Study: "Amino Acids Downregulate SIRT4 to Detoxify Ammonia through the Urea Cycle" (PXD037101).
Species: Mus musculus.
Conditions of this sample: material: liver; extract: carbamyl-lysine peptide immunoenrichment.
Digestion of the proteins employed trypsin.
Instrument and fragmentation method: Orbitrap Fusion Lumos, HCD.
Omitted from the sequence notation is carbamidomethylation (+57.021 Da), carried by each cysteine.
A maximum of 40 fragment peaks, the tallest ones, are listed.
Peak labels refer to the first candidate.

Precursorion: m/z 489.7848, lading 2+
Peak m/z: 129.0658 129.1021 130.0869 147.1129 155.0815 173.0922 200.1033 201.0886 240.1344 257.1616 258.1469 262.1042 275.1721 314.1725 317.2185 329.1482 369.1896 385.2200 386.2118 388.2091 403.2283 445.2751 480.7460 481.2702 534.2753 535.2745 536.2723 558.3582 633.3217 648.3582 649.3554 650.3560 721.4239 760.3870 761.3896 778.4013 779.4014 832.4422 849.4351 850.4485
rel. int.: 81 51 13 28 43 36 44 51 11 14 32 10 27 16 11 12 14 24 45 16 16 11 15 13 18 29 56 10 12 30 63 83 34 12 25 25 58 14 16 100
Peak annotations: 129.1021 = y1-H2O; 721.4239 = y6; 258.1469 = b2; 147.1129 = y1; 832.4422 = b7; 130.0869 = y1-NH3; 481.2702 = precursor-NH3^2; 240.1344 = b2-H2O; 317.2185 = y3; 445.2751 = y4; 558.3582 = y5
Possible sequences:
1) KEYIQGLK | good, 90%
Calculated mass: 977.5546 Da | Cleavages seen: 5 of 7 | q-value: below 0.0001 | Species: Mus musculus | Order not shown by the fragments: K1-E2, G6-L7